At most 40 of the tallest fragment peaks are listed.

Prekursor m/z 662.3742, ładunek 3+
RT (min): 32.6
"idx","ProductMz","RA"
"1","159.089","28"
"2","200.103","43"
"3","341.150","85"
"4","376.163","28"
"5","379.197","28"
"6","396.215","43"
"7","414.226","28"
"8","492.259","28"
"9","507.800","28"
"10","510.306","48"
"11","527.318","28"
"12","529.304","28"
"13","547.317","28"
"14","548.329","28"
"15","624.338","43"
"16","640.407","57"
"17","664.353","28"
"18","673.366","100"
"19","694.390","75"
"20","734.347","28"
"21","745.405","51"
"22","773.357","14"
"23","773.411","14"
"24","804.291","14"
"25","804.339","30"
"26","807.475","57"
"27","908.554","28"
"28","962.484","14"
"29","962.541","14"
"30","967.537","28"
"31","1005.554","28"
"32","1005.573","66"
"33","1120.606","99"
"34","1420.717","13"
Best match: QAITIIPQDPTLFTGTIR
Confidence in the match: 90%
Theoretical neutral mass: 1984.0993 Da; Matched intensity: 48%; Backbone bonds with an ion: 8 of 17; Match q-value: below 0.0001; Precursor neutral mass: 1984.101 Da
Fragment matches:
y12^2+: 673.366
y10: 1120.606
y6: 694.390
y9: 1005.573
b6: 640.407
y7: 807.475
b2: 200.103
b5: 527.318
y5-H2O: 529.304
y5: 547.317
y12-H2O^2+: 664.353
b9-H2O: 962.541

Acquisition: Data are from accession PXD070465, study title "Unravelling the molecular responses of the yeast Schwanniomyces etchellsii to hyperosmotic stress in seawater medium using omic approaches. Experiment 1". Conditions of this sample: organism: Schwanniomyces etchellsii; strain: CECT 11406; material: yeast cells. Protein cleavage by trypsin. The mass spectrometer was TripleTOF 6600+.